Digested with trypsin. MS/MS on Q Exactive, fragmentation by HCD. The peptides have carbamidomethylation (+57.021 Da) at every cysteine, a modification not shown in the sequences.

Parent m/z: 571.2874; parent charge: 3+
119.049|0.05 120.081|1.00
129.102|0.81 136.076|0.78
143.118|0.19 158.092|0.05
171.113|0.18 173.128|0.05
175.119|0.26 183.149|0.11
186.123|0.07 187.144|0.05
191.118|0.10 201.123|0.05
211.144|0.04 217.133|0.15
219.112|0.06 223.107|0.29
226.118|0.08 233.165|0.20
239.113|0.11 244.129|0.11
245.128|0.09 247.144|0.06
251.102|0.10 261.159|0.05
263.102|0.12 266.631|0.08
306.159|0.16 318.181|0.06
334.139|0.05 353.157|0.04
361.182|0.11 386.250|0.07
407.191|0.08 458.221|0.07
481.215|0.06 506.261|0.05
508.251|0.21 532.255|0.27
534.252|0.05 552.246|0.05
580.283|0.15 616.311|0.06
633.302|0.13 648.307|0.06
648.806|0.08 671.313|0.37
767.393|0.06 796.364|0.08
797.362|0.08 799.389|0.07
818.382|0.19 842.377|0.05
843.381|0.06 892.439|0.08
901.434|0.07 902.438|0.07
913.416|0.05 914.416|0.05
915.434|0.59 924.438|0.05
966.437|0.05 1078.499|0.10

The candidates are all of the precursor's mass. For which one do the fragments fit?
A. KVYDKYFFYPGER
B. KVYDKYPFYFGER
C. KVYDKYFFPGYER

KVYDKYPFYFGER (B). Matching the b and y ions to the spectrum gives 6 for A, 9 for B and 5 for C.

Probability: 99%
Ions assigned:
120.081: imm F
136.076: imm Y
158.092: y1-NH3
175.119: y1
211.144: b2-NH3
217.133: internal PF-CO
244.129: internal DK
245.128: internal PF
334.139: internal FGE
361.182: y3
407.191: internal YDK
458.221: y7(2+)
506.261: b4
508.251: y4
671.313: y5
818.382: y6
915.434: y7
1078.499: y8